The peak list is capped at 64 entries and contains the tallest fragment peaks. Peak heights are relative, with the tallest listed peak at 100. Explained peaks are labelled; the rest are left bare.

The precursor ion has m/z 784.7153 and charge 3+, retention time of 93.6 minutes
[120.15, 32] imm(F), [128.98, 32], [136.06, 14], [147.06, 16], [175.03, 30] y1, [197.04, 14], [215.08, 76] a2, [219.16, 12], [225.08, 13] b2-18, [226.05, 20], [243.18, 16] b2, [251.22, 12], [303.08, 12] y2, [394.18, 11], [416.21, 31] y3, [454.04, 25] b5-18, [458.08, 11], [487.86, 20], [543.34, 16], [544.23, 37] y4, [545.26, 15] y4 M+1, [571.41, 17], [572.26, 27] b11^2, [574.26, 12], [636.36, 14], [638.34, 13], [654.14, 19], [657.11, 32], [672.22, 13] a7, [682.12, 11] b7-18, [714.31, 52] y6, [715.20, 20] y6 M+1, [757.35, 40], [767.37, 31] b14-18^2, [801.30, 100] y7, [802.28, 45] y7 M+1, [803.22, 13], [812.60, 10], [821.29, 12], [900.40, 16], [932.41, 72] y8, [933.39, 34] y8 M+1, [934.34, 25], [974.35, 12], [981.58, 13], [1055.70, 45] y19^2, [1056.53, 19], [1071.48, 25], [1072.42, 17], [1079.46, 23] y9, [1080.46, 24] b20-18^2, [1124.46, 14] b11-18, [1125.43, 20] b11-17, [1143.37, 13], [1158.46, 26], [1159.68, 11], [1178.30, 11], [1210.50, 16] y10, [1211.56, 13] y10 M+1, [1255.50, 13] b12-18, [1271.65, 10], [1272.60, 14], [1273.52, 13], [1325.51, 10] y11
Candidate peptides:
1. EIGGDVEKQADMFMSGIQLQR 99%
Modifications: none; Theoretical neutral mass: 2351.1250 Da; Precursor error: -0.4 ppm; Matched intensity: 60%; Bond coverage: 11 of 20; Observed mass: 2351.124 Da; Order taken from the database: E1-I2, G3-A10, G16-I17

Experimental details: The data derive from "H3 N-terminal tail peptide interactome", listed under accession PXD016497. The material is from Xenopus laevis. The protein sample was treated with trypsin for digestion. Data were collected with HCD fragmentation on Orbitrap Fusion. Expect fragment mass errors of up to 0.5 m/z.